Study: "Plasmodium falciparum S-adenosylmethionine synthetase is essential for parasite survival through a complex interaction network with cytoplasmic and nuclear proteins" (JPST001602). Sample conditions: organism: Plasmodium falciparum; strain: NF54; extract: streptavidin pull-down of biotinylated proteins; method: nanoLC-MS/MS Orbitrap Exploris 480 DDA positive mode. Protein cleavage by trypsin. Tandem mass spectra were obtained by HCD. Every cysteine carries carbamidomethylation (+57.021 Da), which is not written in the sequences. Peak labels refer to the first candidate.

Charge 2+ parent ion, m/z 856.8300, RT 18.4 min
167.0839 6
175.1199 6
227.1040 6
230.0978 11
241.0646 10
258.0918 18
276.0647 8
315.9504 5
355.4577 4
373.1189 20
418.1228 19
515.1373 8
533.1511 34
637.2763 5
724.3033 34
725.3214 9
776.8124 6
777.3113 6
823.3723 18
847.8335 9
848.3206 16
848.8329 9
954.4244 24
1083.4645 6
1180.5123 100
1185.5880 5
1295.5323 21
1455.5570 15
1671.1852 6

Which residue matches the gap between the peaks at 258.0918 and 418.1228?
The two peaks differ by 160.0310; this matches cysteine (C) with carbamidomethylation, residue mass 160.0306.

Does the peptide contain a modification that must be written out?
None to report.

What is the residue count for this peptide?
Length: 14 residues.

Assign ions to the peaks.
175.1199: y1
637.2763: y5
724.3033: y6
823.3723: y7
954.4244: y8
1083.4645: y9
1180.5123: y10
1295.5323: y11
1455.5570: y12
776.8124: y13(2+)
258.0918: b2
418.1228: b3
533.1511: b4
515.1373: b4-H2O
230.0978: a2
847.8335: precursor-H2O(2+)
848.3206: precursor-NH3(2+)
227.1040: PE internal
276.0647: CD internal
373.1189: PCD internal
777.3113: y13(2+)+i

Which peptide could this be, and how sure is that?
CPCDPEMVSNSTCR
Conf.: secure, 99%

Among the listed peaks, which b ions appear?
b2, b3 and b4.

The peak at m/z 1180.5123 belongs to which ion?
m/z 1180.5123 = y10; the last 10 residues (PEMVSNSTCR), charge 1+.

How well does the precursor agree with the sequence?
The calculated m/z is 856.8284, so the error is +1.9 ppm.

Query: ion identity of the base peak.
What appears at m/z 1180.5123 is y10, namely the last 10 residues (PEMVSNSTCR), charge 1+.